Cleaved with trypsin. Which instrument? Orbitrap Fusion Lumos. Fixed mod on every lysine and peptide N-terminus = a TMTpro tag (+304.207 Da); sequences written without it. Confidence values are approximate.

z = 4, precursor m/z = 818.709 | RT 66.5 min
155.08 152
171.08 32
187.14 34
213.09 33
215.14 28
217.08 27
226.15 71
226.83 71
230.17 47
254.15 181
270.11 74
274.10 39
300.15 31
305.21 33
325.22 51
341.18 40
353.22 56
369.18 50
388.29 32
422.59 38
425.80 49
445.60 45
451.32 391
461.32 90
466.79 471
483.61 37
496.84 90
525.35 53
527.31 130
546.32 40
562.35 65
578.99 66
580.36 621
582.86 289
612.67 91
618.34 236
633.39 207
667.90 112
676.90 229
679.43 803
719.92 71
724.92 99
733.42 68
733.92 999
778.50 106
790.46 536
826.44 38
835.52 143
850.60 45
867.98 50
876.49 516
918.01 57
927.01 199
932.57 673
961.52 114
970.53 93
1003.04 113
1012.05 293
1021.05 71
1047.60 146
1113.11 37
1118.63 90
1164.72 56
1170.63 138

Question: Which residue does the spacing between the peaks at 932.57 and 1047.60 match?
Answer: The gap amounts to 115.03; the matching residue is aspartate (D) at residue mass 115.03.

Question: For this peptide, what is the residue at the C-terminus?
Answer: Lysine (K).

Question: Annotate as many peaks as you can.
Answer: 155.08 [int. PG], 187.14 [int. TL-CO], 213.09 [int. DP], 215.14 [int. TL], 217.08 [int. DT], 254.15 [int. PGV], 270.11 [int. DPG], 274.10 [int. GDT], 300.15 [int. LAD], 305.21 [cleaved tag], 353.22 [int. PGVV], 369.18 [int. DPGV], 425.80 [b2 2+], 451.32 [y1], 461.32 [b3 2+], 466.79 [y6 2+], 496.84 [b4 2+], 525.35 [b5 2+], 562.35 [y2-H2O], 580.36 [y2], 582.86 [b6 2+], 633.39 [b7 2+], 667.90 [b8-H2O 2+], 676.90 [b8 2+], 679.43 [y3], 724.92 [b9-H2O 2+], 733.92 [b9 2+], 778.50 [y4], 790.46 [b10 2+], 835.52 [y5], 850.60 [b2], 867.98 [b12-NH3 2+], 876.49 [b12 2+], 918.01 [b13-H2O 2+], 927.01 [b13 2+], 932.57 [y6], 961.52 [b14-H2O 2+], 970.53 [b14 2+], 1012.05 [b15-H2O 2+], 1021.05 [b15 2+], 1047.60 [y7], 1113.11 [b17 2+], 1118.63 [y8], 1164.72 [b6], 1170.63 [b18 2+]

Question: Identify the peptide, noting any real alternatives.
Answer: KIAAGDTSNLGDTSTLADPGVVEK, very strong

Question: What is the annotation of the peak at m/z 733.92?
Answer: m/z 733.92 is identified as b9 2+, representing the first 9 residues (KIAAGDTSN), charge 2+.

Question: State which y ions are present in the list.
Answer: y1, y2, y3, y4, y5, y6, y7 and y8.